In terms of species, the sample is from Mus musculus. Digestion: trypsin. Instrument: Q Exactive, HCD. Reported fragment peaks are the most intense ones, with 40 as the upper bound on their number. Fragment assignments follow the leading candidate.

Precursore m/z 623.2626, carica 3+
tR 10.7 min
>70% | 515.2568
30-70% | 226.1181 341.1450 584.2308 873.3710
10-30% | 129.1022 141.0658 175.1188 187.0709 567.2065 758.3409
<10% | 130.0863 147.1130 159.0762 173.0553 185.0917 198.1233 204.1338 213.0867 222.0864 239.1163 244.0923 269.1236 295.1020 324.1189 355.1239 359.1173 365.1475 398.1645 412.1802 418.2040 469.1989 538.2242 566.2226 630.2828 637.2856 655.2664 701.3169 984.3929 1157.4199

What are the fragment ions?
{"159.08": "a2", "173.06": "int. DG", "175.12": "y1", "185.09": "int. DP-CO", "187.07": "b2", "198.12": "int. PQ-CO", "213.09": "int. DP", "226.12": "int. PQ", "244.09": "int. QD", "341.15": "int. DPQ", "359.12": "int. DGAD", "398.16": "int. PQDG", "412.18": "b4", "418.20": "y3", "515.26": "y4", "566.22": "b6-H2O", "567.21": "b6-NH3", "584.23": "b6", "630.28": "y5", "655.27": "b7", "701.32": "y6", "758.34": "y7", "873.37": "y8", "984.39": "y9-NH3"}

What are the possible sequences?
{"ADPQDGADPQDGADPQDR": "99%"}

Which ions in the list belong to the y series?
y1, y3, y4, y5, y6, y7 and y8.

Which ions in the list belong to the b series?
b2, b4, b6 and b7.

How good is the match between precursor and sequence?
Taking 623.2612 as the calculated m/z, the error equals +2.3 ppm.